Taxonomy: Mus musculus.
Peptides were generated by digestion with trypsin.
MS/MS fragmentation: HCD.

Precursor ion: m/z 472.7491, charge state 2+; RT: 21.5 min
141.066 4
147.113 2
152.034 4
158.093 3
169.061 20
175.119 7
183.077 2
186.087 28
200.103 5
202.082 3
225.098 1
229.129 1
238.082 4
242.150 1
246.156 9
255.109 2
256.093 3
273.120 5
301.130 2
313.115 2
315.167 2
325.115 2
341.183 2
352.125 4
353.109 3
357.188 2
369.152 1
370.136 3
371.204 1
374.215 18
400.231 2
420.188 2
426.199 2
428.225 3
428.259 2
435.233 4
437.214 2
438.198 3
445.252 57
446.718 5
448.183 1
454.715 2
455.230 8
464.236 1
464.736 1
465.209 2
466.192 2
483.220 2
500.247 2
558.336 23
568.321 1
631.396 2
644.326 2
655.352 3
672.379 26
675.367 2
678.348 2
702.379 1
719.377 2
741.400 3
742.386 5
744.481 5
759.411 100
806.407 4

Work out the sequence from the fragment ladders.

Precursor m/z 472.7491, charge 2+, neutral mass 943.484 Da.

y ladder from the C-terminus, baseline water + proton = 19.018:
y1 175.119: +156.101 = R
y2 246.156: +71.037 = A
y3 374.215: +128.059 = Q
y4 445.252: +71.037 = A
y5 558.336: +113.084 = L/I
y6 672.379: +114.043 = N
y7 759.411: +87.032 = S
Last y ion to MH+: 185.08 = a gap that could be A + N, or G + Q

In the b series, reading runs from the N-terminus and begins at a proton (1.007):
b2 186.087: +185.080 = a gap that could be A + N, or G + Q
b3 273.120: +87.033 = S
b5 500.247: +227.127 = a gap that could be A + R, or L/I + N, or Q + V

These steps get as far as <185.080>SNLAQAR, leaving the gaps open. Read L as L or I.

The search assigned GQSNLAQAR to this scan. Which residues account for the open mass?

The gap of 185.080 is GQ, calculated 185.080.
Calculated mass 943.484 Da; observed 943.484 Da.

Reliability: 99%
Ions assigned: a2 158.09, b2-NH3 169.06, y1 175.12, b2 186.09, internal AQ 200.10, internal SN 202.08, y2-NH3 229.13, y2 246.16, b3-H2O 255.11, b3-NH3 256.09, b3 273.12, internal SNL 315.17, y3-NH3 357.19, b4-H2O 369.15, b4-NH3 370.14, y7-H2O++ 371.20, y3 374.22, y4-NH3 428.23, y8-H2O++ 435.23, y4 445.25, p-NH3++ 464.24, p-NH3++ M+1 464.74, b5-NH3 483.22, b5 500.25, y5 558.34, y6-NH3 655.35, y6 672.38, y7-H2O 741.40, y7-NH3 742.39, y7 759.41